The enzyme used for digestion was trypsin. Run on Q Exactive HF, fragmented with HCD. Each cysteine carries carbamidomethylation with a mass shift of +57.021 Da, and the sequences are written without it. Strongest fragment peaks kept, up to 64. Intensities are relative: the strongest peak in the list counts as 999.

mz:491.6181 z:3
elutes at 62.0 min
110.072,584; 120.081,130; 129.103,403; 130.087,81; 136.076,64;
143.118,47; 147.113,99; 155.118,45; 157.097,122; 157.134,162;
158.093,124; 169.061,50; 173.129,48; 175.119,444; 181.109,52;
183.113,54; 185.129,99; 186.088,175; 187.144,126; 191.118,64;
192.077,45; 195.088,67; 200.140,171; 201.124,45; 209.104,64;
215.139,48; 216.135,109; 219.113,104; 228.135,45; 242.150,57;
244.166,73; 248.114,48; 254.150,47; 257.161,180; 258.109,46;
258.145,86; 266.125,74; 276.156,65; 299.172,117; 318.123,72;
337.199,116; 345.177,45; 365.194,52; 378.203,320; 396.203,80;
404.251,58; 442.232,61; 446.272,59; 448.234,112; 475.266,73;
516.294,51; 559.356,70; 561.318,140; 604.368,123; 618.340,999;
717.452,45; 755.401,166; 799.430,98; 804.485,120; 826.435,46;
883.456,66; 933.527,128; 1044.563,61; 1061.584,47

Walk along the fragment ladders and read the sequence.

The precursor appears at m/z 491.6181 with charge 3+; its neutral mass is 1471.832 Da.

Reading the y ions from the C-terminus, with water plus a proton (19.018) as the start:
y1 147.113: +128.095 = K
y2 276.156: +129.043 = E
y3 404.251: +128.095 = K
y5 604.368: +200.117 = perhaps L/I + S, or T + V (order unknown)
y6 717.452: +113.084 = L/I
y7 804.485: +87.033 = S
y8 933.527: +129.042 = E
y9 1061.584: +128.057 = Q
Between the last y ion and the whole peptide (MH+): 411.26 = an unread stretch

b fragments, read from the N-terminus, starting with one proton (1.007):
b2 185.129: +184.122 = perhaps A + L/I (order unknown)
b3 299.172: +114.043 = N

From b 299.172, y 1061.584 and the neutral mass: 113.09 = L/I

These singly charged ions give only part of the sequence: <184.122>NLQESL<200.117>KEK. Leu and Ile weigh the same, so both are written L.

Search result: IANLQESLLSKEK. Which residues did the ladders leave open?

184.122 Da is IA, whose residues add up to 184.121.
200.117 Da is LS, whose residues add up to 200.116.
Calculated mass 1471.825 Da; observed 1471.832 Da.

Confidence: secure, 99%
Fragment assignments:
y1-H2O	129.10
y1-NH3	130.09
y1	147.11
a2	157.13
b2	185.13
y2-H2O	258.15
y2	276.16
b3	299.17
y3	404.25
y5	604.37
y6	717.45
y7	804.49
y8	933.53
y9-NH3	1044.56
y9	1061.58